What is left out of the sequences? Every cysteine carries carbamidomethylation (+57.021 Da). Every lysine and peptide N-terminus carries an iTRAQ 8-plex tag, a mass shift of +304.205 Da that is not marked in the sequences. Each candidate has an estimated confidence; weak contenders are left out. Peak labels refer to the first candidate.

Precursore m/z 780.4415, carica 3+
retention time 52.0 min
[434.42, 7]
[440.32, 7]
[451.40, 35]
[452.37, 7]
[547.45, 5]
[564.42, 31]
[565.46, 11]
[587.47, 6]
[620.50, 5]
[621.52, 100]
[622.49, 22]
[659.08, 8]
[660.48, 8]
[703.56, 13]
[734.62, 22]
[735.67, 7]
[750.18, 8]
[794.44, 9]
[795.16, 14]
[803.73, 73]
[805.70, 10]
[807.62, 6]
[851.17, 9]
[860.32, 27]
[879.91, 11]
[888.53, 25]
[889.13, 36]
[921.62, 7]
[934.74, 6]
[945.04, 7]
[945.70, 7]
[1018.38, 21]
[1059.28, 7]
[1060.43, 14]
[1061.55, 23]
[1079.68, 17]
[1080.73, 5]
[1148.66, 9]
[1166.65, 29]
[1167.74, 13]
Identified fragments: 451.40 y1, 452.37 y1 iso1, 547.45 b2, 564.42 y2, 565.46 y2 iso1, 587.47 y9^2+, 621.52 y3, 622.49 y3 iso1, 659.08 b10-H2O^2+, 660.48 b3, 703.56 b11^2+, 734.62 y4, 735.67 y4 iso1, 794.44 b13-H2O^2+, 803.73 b13^2+, 805.70 y5, 807.62 b4, 851.17 b14-H2O^2+, 860.32 b14^2+, 921.62 b5, 934.74 y6, 1061.55 b7-H2O, 1079.68 b7, 1080.73 b7 iso1, 1148.66 b8-H2O, 1166.65 b8, 1167.74 b8 iso1
Candidates, best first: {"ELLM[Oxidation]NGTSPAAEAIGLK": 0.99}
PTMs: oxidation on M4; Molecular formula: C88[13C]14H175N25[15N]2O32S; Calculated mass: 2338.3028 Da; Intensity explained: 76%; Cleavages seen: 12 of 16

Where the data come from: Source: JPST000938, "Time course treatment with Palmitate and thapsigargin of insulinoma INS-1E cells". Sample origin: Rattus rattus. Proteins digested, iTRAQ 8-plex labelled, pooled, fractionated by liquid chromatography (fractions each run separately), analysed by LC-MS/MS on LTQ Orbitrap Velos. Sample details: material: INS-1E insulinoma cells; strain: INS-1E. Protease used: trypsin. Fragmentation: CID; instrument: LTQ Orbitrap Velos. Fragments were measured at unit resolution, so match them within 0.5 m/z.